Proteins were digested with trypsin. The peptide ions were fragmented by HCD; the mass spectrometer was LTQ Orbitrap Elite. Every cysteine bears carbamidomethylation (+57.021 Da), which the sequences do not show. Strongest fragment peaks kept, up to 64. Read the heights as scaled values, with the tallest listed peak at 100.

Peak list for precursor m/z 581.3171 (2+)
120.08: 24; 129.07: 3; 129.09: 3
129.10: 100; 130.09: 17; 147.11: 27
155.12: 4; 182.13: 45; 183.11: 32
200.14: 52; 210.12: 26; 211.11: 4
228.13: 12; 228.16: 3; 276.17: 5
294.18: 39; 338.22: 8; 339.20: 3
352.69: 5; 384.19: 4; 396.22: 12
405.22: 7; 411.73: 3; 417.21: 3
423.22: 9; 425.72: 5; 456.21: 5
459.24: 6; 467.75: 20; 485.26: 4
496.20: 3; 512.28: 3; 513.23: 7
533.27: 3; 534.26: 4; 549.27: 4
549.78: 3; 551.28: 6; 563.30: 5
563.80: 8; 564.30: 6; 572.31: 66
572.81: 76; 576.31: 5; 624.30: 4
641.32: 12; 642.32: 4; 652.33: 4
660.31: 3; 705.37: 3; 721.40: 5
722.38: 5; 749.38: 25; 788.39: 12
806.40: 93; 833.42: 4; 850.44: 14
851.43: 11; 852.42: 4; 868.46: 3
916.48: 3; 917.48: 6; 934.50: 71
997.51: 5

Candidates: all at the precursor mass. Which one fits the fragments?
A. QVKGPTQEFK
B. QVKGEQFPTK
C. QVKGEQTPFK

Answer A: QVKGPTQEFK. Matched fragment ions of the b and y series: 11 for A, 6 for B and 8 for C.

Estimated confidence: almost certain, 99%
Peak annotations:
Imm-F	120.08
y1-H2O	129.10
y1-NH3	130.09
y1	147.11
a2	200.14
b2-H2O	210.12
b2-NH3	211.11
b2	228.13
y2-H2O	276.17
y2	294.18
b3-H2O	338.22
b3-NH3	339.20
GPTQ internal	384.19
b4-NH3	396.22
y3	423.22
b8-H2O^2	425.72
PTQE internal	456.21
y8-NH3^2	459.24
y8^2	467.75
y4-H2O	533.27
y4-NH3	534.26
y4	551.28
parent-H2O^2	572.31
parent-NH3^2	572.81
y5	652.33
b7-H2O	721.40
b7-NH3	722.38
y6	749.38
y7-H2O	788.39
y7	806.40
b8-H2O	850.44
b8	868.46
y8-H2O	916.48
y8	934.50
b9-H2O	997.51